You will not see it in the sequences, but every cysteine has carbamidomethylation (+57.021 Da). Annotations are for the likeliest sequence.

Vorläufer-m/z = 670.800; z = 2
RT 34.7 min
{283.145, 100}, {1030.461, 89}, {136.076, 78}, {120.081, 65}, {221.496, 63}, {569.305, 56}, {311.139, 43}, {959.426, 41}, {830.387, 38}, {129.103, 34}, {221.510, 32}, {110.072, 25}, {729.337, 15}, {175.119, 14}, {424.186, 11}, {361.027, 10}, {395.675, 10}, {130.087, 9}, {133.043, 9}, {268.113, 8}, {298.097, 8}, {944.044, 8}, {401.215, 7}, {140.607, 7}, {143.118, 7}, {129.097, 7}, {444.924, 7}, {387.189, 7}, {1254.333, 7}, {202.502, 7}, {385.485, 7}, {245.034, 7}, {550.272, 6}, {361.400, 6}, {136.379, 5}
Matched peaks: Imm-F 120.08, Imm-C(cam) 133.04, Imm-Y 136.08, y1 175.12, a2 283.15, b2 311.14, y3 401.22, y5 569.31, y6 729.34, y7 830.39, y8 959.43, y9 1030.46
Proposed peptide: FYAETCPAPER
Confidence: 99%
Modified residues: only the fixed ones; Chemical formula: C59H85N15O19S; Protein match: Unconventional myosin-Ic (MYO1C, O00159); Location: 156-166; Organism: Homo sapiens; Precursor neutral mass: 1339.585 Da

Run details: This one is from Homo sapiens. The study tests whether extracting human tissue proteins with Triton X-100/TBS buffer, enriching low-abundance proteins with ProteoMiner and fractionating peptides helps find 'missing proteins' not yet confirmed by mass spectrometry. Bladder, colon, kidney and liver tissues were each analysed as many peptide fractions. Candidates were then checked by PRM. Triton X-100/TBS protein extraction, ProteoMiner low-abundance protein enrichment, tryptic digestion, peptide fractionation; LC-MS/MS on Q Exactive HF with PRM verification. Sample details: material: kidney tissue; method: LC-MS/MS, Q Exactive HF. Fragmentation was done with HCD.